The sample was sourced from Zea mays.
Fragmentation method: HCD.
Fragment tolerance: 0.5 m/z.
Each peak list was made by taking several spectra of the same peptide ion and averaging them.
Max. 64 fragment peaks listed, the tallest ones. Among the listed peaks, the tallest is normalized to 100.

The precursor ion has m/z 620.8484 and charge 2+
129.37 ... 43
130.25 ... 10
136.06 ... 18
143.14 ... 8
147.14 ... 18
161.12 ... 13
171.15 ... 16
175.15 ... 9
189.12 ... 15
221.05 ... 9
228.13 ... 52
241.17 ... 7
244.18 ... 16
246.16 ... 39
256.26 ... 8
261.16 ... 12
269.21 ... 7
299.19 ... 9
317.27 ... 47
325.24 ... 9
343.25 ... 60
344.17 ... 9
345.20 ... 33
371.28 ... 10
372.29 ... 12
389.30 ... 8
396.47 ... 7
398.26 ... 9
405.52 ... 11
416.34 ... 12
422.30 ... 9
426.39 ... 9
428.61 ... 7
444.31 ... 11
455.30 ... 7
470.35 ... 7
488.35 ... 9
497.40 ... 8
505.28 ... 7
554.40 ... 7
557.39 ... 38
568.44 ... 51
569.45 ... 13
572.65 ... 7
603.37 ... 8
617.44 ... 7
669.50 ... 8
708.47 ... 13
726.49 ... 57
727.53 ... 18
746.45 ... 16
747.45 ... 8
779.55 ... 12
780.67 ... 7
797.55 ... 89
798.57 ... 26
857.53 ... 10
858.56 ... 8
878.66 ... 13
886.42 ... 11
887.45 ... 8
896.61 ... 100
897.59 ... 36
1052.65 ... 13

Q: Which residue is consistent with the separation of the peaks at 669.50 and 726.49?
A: The gap amounts to 56.99; the matching residue is glycine (G) at residue mass 57.02.

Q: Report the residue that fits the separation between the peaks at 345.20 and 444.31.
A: Peak-to-peak difference 99.11; matches valine (V), residue mass 99.07.

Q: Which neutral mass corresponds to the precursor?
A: Subtract 1.00728 from the m/z and multiply the result by 2: 1239.682 Da.

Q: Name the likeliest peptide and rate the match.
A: TSGVVAGTPQPVK (confidence 95%)

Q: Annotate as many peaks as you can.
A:
m/z 147.14: y1
m/z 161.12: a2
m/z 171.15: b2-H2O
m/z 189.12: b2
m/z 228.13: b3-H2O or y2-H2O
m/z 246.16: b3 or y2
m/z 317.27: a4
m/z 325.24: y3-H2O
m/z 343.25: y3
m/z 345.20: b4
m/z 416.34: a5
m/z 444.31: b5
m/z 497.40: b6-H2O
m/z 554.40: b7-H2O
m/z 568.44: y5
m/z 569.45: y5 isotope
m/z 669.50: y6
m/z 708.47: y7-H2O
m/z 726.49: y7
m/z 727.53: y7 isotope
m/z 797.55: y8
m/z 798.57: y8 isotope
m/z 896.61: y9
m/z 897.59: y9 isotope
m/z 1052.65: y11

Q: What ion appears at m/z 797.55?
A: You are looking at y8 at m/z 797.55, which corresponds to the last 8 residues (AGTPQPVK), charge 1+.

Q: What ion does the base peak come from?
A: You are looking at y9 at m/z 896.61, which corresponds to the last 9 residues (VAGTPQPVK), charge 1+.

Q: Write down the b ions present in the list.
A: b2, b4 and b5.

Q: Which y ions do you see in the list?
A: y1, y3, y5, y6, y7, y8, y9 and y11.